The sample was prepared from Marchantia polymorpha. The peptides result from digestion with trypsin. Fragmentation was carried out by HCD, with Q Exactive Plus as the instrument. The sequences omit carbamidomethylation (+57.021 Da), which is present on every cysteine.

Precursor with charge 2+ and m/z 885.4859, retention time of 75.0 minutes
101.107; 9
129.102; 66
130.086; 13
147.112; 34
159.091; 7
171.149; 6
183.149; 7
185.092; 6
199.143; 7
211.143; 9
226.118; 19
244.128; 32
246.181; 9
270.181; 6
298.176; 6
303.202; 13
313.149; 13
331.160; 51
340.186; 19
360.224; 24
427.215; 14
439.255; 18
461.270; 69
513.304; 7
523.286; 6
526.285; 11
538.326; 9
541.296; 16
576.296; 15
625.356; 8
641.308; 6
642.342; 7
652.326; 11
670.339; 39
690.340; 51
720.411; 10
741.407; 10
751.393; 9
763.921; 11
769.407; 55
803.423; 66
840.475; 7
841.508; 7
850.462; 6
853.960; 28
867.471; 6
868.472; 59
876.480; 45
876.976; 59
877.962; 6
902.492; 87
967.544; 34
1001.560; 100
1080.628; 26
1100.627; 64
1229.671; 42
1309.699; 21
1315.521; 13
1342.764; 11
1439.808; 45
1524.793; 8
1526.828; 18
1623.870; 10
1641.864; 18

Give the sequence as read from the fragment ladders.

At charge 2+, a precursor m/z of 885.4859 gives a neutral mass of 1768.957 Da.

The y series goes from the C-terminus, and its starting value is water plus a proton (19.018):
y1 147.112: +128.094 = K
y2 246.181: +99.069 = V
y3 303.202: +57.021 = G
y4 360.224: +57.022 = G
y5 461.270: +101.046 = T
y6 576.296: +115.026 = D
y7 690.340: +114.044 = N
y8 803.423: +113.083 = L/I
y9 902.492: +99.069 = V
y10 1001.560: +99.068 = V
y11 1100.627: +99.067 = V
y12 1229.671: +129.044 = E
y13 1342.764: +113.093 = L/I
y14 1439.808: +97.044 = P
y15 1526.828: +87.020 = S
y16 1641.864: +115.036 = D
From the final y ion to the full peptide (MH+): 128.10 = K

Reading from the N-terminal end, the b series starts at a proton (1.007):
b2 244.128: +243.121 = a gap (could be D + K, or G + W, or R + S, in either order)
b3 331.160: +87.032 = S
b5 541.296: +210.136 = a gap (could be L/I + P, in either order)
b6 670.339: +129.043 = E
b7 769.407: +99.068 = V
b8 868.472: +99.065 = V
b9 967.544: +99.072 = V
b10 1080.628: +113.084 = L/I
b12 1309.699: +229.071 = a gap (could be D + N, in either order)
b? 1524.793: +215.094 = a gap (could be N + T, or Q + S, in either order)
Remainder from the last b ion to MH+ minus water: 227.16 = a gap (could be K + V, in either order)

Match = KDSPLEVVVINDTGGVK, mass (calc.) = 1768.957 Da. The ladders do not distinguish L from I.

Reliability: very strong
Assigned peaks:
147.112 → y1
246.181 → y2
303.202 → y3
360.224 → y4
461.270 → y5
576.296 → y6
690.340 → y7
803.423 → y8
902.492 → y9
1001.560 → y10
1100.627 → y11
1229.671 → y12
1342.764 → y13
1439.808 → y14
720.411 → y14(2+)
1526.828 → y15
763.921 → y15(2+)
1641.864 → y16
244.128 → b2
331.160 → b3
541.296 → b5
670.339 → b6
769.407 → b7
868.472 → b8
967.544 → b9
1080.628 → b10
1309.699 → b12
1524.793 → b15
129.102 → y1-H2O
130.086 → y1-NH3
226.118 → b2-H2O
313.149 → b3-H2O
523.286 → b5-H2O
652.326 → b6-H2O
751.393 → b7-H2O
850.462 → b8-H2O
101.107 → a1
513.304 → a5
642.342 → a6
741.407 → a7
840.475 → a8
876.480 → prec-H2O(2+)
876.976 → prec-NH3(2+)
171.149 → int(VV-CO)
183.149 → int(PL-CO)
185.092 → int(SP)
199.143 → int(VV)
211.143 → int(PL)
298.176 → int(SPL)
340.186 → int(PLE)
427.215 → int(SPLE)
439.255 → int(PLEV)
538.326 → int(PLEVV)